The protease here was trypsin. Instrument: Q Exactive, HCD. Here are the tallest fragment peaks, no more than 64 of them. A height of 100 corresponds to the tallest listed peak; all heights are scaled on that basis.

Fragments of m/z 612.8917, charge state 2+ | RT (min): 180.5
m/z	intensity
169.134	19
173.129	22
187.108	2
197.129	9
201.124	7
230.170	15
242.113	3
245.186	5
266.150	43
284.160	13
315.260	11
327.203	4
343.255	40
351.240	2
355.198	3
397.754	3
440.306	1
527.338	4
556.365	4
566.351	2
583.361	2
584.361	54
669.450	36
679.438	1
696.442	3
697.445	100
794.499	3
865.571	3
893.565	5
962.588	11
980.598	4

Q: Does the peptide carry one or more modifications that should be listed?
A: Yes. Mods: a TMT 6/10/11-plex tag on the N-terminus.

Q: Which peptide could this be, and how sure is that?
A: [TMT6plex]-LPSGLPVSLL
Match confidence: 99%

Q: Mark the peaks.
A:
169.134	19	PV-CO internal
173.129	22	SL-CO internal
187.108	2	VS internal
197.129	9	PV internal
201.124	7	SL internal
230.170	15	tag ion
242.113	3	PSG internal
245.186	5	y2
266.150	43	PVS-H2O internal
284.160	13	PVS internal
315.260	11	a1
327.203	4	unknown
343.255	40	b1
351.240	2	unknown
355.198	3	PSGL internal
397.754	3	unknown
440.306	1	b2
527.338	4	b3
556.365	4	a4
566.351	2	b4-H2O
583.361	2	unknown
584.361	54	b4
669.450	36	a5
679.438	1	b5-H2O
696.442	3	unknown
697.445	100	b5
794.499	3	b6
865.571	3	a7
893.565	5	b7
962.588	11	b8-H2O
980.598	4	b8

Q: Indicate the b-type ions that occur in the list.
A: b1, b2, b3, b4, b5, b6, b7 and b8.

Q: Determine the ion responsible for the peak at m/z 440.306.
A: Ion b2 is the peak at m/z 440.306: the first 2 residues (LP), charge 1+.

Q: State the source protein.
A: Lumican (LUM, P51884), residues 199 to 208.